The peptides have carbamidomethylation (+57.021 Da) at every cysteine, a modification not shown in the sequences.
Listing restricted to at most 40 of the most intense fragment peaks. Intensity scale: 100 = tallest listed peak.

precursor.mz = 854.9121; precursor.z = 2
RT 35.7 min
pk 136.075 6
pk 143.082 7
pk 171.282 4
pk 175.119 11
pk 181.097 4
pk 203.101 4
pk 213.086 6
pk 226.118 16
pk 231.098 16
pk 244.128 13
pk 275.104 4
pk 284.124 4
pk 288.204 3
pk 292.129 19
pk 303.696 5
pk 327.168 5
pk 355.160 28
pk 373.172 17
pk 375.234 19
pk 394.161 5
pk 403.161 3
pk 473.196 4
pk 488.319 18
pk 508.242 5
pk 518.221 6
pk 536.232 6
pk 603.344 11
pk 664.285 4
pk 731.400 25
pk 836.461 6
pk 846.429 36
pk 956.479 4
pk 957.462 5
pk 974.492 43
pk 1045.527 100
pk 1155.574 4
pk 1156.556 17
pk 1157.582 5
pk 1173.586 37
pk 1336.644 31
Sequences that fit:
1. AATEYQAQDQDLSLR | 0.99
Modified residues: none
Error: +1.9 ppm
Bond coverage: 13 of 14
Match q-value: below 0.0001
Residues the ladder does not order: none
Fragment annotation: [(136.075, "imm Y"), (143.082, "b2"), (175.119, "y1"), (203.101, "internal TE-CO"), (213.086, "internal TE-H2O"), (226.118, "b3-H2O"), (231.098, "internal TE"), (244.128, "b3"), (288.204, "y2"), (292.129, "internal YQ"), (355.160, "b4-H2O"), (373.172, "b4"), (375.234, "y3"), (394.161, "internal TEY"), (488.319, "y4"), (508.242, "a5"), (518.221, "b5-H2O"), (536.232, "b5"), (603.344, "y5"), (664.285, "b6"), (731.400, "y6"), (846.429, "y7"), (956.479, "y8-H2O"), (957.462, "y8-NH3"), (974.492, "y8"), (1045.527, "y9"), (1155.574, "y10-H2O"), (1156.556, "y10-NH3"), (1173.586, "y10"), (1336.644, "y11")]

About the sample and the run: The sample was sourced from Amycolatopsis mediterranei S699. Conditions of this sample: material: cells. Protease used: trypsin. The mass spectrometer used for acquisition was Q Exactive.